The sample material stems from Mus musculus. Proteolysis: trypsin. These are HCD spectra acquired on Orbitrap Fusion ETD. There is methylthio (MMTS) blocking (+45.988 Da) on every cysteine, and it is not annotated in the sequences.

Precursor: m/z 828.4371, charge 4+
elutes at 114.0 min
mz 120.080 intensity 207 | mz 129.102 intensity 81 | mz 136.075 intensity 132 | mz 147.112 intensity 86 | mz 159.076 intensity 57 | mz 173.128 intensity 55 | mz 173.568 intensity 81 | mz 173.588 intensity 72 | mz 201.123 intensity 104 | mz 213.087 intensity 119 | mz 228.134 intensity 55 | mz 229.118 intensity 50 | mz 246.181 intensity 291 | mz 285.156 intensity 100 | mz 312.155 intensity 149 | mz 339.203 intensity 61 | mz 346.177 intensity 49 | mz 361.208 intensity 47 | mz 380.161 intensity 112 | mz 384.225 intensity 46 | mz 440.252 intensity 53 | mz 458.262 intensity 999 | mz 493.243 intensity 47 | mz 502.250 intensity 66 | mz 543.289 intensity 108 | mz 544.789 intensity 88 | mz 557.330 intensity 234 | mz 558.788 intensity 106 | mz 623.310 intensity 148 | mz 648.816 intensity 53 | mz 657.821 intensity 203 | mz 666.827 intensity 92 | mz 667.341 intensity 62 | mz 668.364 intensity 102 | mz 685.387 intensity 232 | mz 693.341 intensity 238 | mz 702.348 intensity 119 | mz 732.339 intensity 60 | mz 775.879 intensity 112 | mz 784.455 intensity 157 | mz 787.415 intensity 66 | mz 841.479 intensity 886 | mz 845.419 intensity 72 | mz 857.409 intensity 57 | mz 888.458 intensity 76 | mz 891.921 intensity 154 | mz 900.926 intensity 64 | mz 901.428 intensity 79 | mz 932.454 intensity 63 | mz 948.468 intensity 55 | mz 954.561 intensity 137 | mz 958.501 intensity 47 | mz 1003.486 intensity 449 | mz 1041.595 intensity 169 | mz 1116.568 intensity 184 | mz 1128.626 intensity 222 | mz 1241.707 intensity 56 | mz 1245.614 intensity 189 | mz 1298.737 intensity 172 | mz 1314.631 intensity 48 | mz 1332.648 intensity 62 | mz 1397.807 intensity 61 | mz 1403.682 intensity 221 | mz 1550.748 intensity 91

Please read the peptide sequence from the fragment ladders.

The precursor, m/z 828.4371 with charge state 4+, has neutral mass 3309.719 Da.

Start at 19.018 (water plus a proton) and follow the y series from the C-terminus:
y1 147.112: +128.094 = K
y2 246.181: +99.069 = V
y3 361.208: +115.027 = D
y4 458.262: +97.054 = P
y5 557.330: +99.068 = V
y6 685.387: +128.057 = Q
y7 784.455: +99.068 = V
y8 841.479: +57.024 = G
y9 954.561: +113.082 = L/I
y10 1041.595: +87.034 = S
y11 1128.626: +87.031 = S
y12 1241.707: +113.081 = L/I
y13 1298.737: +57.030 = G
y14 1397.807: +99.070 = V
MH+ - last y ion: 1912.92 = a gap, not read here

From a start of one proton (1.007), the b ions read from the N-terminal end:
b2 159.076: +158.069 = a gap consistent with A + S, or G + T
b(n) 543.289: +384.213 = a gap, not read here
b(n) 787.415: +244.126 = a gap consistent with F + P, or L/I + M
b(n) 888.458: +101.043 = T
b(n) 1003.486: +115.028 = D
b(n) 1116.568: +113.082 = L/I
b(n) 1245.614: +129.046 = E
b(n) 1332.648: +87.034 = S
b(n) 1403.682: +71.034 = A
b(n) 1550.748: +147.066 = F

b 1550.748 plus y 1397.807 differs from the neutral mass plus two protons by 363.18 = a gap, not read here

Result: <gap 158.069><gap 384.213><gap 244.126>TDLESAF<gap 363.18>VGLSSLGVQVPDVK, incomplete where a mass is shown. Any L could be I.

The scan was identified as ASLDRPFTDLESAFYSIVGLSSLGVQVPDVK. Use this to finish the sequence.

- AS: calculated 158.069, observed 158.069
- LDR: calculated 384.212, observed 384.213
- PF: calculated 244.121, observed 244.126
- YSI: calculated 363.179, observed 363.18
Peptide mass: 3309.713 Da (calculated).

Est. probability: 0.99
Peak labels: 120.080: immonium F | 129.102: y_1-H2O+ | 136.075: immonium Y | 147.112: y_1+ | 159.076: b_2+ | 173.128: SL-CO internal | 201.123: SL internal | 213.087: PD internal | 228.134: VQ internal | 229.118: LD internal | 246.181: y_2+ | 285.156: GVQ internal | 312.155: VPD internal | 346.177: PFT internal | 361.208: y_3+ | 384.225: GVQV internal | 440.252: y_4-H2O+ | 458.262: y_4+ | 493.243: b_9-H2O++ | 502.250: b_9++ | 543.289: b_5+ | 557.330: y_5+ | 558.788: b_10++ | 623.310: b_11++ | 657.821: b_12-H2O++ | 666.827: b_12++ | 668.364: y_6-NH3+ | 685.387: y_6+ | 693.341: b_13-H2O++ | 702.348: b_13++ | 775.879: b_14++ | 784.455: y_7+ | 787.415: b_7+ | 841.479: y_8+ | 857.409: b_15++ | 888.458: b_8+ | 891.921: b_16-H2O++ | 900.926: b_16++ | 901.428: b_16++ 13C | 948.468: b_17-H2O++ | 954.561: y_9+ | 1003.486: b_9+ | 1041.595: y_10+ | 1116.568: b_10+ | 1128.626: y_11+ | 1241.707: y_12+ | 1245.614: b_11+ | 1298.737: y_13+ | 1314.631: b_12-H2O+ | 1332.648: b_12+ | 1397.807: y_14+ | 1403.682: b_13+ | 1550.748: b_14+